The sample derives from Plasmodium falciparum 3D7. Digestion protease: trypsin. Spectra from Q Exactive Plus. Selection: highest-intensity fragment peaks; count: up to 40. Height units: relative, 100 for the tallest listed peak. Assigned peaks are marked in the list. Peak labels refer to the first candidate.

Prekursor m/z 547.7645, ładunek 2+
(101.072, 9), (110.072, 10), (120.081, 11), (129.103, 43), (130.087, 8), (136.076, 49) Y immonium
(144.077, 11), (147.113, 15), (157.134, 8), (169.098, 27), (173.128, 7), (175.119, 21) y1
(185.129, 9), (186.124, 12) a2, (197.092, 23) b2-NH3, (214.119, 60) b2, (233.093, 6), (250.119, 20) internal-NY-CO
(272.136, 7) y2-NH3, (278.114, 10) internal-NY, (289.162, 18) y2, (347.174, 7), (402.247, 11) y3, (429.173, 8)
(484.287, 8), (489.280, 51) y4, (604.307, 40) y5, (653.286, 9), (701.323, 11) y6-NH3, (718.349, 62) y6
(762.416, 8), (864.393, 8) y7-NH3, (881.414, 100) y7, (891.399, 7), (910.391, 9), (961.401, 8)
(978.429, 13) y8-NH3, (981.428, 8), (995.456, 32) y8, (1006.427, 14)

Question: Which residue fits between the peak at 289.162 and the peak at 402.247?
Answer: Measured gap 113.085 versus residue mass 113.084: a match to leucine or isoleucine (L/I).

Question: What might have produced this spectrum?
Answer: VNYNDSINR (near certain)

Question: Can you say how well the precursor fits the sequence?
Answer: The theoretical m/z is 547.7649, which gives an error of -0.7 ppm.

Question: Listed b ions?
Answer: b2.

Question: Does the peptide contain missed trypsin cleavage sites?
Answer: None.